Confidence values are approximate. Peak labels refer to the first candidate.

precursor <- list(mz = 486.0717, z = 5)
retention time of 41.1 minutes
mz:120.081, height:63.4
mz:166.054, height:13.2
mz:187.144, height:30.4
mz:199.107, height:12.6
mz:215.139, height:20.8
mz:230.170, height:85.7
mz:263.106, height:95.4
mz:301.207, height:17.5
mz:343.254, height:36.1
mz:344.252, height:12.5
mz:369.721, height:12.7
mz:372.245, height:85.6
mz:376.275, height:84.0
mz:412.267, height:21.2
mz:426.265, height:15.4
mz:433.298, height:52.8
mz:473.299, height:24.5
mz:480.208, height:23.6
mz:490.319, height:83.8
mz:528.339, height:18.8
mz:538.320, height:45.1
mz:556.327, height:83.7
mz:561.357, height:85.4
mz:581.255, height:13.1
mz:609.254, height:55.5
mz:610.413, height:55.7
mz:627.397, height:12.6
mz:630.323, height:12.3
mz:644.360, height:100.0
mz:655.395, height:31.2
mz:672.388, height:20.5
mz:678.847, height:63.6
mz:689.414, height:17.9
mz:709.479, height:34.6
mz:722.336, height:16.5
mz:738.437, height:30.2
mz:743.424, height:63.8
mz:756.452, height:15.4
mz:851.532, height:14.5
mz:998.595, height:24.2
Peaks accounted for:
mz,ion
376.275,y1
490.319,y2
561.357,y3
689.414,y4
301.207,b1
372.245,b2
556.327,b4
655.395,b5
738.437,b6
998.595,b8
473.299,y2-NH3
672.388,y4-NH3
538.320,b4-H2O
344.252,a2
120.081,immonium F
230.170,tag ion
Sequence: [TMT6plex]-AAPSVT[Dehydrated]LFPPSSEELQANK[TMT6plex], probability 0.80

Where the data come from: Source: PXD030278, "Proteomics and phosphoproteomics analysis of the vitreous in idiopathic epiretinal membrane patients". Sample source (organism): Homo sapiens. Sample conditions: material: vitreous humor. Protein digestion was performed with trypsin. Instrument and fragmentation method: Orbitrap Exploris 480, HCD.